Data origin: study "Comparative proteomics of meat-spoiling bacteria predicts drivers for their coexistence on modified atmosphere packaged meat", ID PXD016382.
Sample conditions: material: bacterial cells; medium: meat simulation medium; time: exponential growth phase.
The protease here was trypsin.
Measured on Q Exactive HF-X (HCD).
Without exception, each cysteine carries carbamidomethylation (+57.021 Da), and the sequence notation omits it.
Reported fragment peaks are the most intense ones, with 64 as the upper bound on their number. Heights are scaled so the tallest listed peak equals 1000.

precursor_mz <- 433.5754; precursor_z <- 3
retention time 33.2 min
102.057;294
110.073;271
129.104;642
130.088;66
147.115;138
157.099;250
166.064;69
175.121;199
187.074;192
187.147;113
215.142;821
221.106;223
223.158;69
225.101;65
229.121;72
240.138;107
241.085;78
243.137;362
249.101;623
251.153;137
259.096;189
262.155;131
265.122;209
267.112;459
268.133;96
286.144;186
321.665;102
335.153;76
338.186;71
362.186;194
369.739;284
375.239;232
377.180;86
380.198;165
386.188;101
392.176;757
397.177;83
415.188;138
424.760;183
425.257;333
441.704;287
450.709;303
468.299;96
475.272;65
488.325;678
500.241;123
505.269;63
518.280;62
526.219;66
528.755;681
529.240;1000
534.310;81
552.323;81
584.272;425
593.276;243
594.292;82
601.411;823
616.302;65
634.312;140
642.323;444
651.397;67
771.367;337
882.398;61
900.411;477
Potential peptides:
1. LSHLTIEEQTK, 0.90
Mods: none; Formula: C56H95N15O20; Theoretical neutral mass: 1297.6878 Da; Share of listed intensity explained: 12%; Backbone bonds with an ion: 5 of 10; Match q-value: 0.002; Protein: ADP-dependent (S)-NAD(P)H-hydrate dehydratase (nnrD, A0AAW8RDM8); Residues: 159-169; Observed mass: 1297.704 Da
Identified fragments: 102.057 (immonium E), 110.073 (immonium H), 129.104 (y1-H2O), 130.088 (y1-NH3), 147.115 (y1), 338.186 (b3), 505.269 (y4), 534.310 (b5-H2O), 552.323 (b5), 616.302 (y5-H2O), 634.312 (y5)
Likely also present: IEGVEELHGCR, 3+, precursor 433.55. Ions: 175.121 (y1), 243.137 (b2), 335.153 (y2), 392.176 (y3), 529.240 (y4), 642.323 (y5), 771.367 (y6), 900.411 (y7)